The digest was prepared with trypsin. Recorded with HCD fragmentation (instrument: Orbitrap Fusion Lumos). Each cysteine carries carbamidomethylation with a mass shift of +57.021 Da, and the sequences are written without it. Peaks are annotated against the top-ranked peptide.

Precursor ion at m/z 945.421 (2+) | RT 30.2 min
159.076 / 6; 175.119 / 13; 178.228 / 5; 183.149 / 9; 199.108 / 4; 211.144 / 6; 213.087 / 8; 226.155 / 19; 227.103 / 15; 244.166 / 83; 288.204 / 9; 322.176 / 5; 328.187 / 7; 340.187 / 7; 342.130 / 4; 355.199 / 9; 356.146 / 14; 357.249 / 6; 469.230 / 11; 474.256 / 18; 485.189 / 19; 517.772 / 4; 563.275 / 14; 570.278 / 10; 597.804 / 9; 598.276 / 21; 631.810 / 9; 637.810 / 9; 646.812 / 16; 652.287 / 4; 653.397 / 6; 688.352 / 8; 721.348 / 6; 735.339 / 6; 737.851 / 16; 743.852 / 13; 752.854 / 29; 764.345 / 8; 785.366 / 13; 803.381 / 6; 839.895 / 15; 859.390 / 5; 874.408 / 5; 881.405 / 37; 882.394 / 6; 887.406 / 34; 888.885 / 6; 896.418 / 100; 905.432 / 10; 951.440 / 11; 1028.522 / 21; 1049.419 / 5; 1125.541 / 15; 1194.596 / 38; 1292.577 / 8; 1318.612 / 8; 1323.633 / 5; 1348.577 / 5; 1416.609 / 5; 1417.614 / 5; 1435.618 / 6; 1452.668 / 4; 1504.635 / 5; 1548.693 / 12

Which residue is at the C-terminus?
Lysine, i.e. K.

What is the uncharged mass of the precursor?
Applying (m/z − 1.00728) × 2 yields 1888.827 Da.

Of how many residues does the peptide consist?
16 residues.

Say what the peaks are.
y2+ +PK: 244.166
y4+ +TE: 474.256
y6+ +VD: 688.352
y7+ +D: 803.381
y9+ +PK: 1028.522
y11+ +PS[Phospho]: 1292.577
y15++: 888.885
b2+ +LP: 211.144
b3+ +E: 340.187
b4+ +E: 469.230
b5+ +E: 598.276
y2-H2O+: 226.155
y3-H2O+: 355.199
y7-H2O+: 785.366
y11-H3PO4+: 1194.596
y11-H3PO4++: 597.804
y12-H3PO4+: 1323.633
y15-H3PO4++: 839.895
b3-H2O+: 322.176
b7-H3PO4+: 764.345
b12-H3PO4+: 1318.612
a2+: 183.149
a5+: 570.278
int(PEE): 356.146
int(PEEE): 485.189

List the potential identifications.
- LPEEEPS[Phospho]PKDVDTEPK (strong)

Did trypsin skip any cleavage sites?
Cleavage was missed after K9, for a total of 1.

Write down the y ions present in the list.
y2, y4, y6, y7, y9, y11 and y15.

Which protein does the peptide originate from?
Formin-2 (Fmn2, Q9JL04), residues 608 to 623.

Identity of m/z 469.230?
At m/z 469.230: b4+, corresponding to the first 4 residues (LPEE), charge 1+.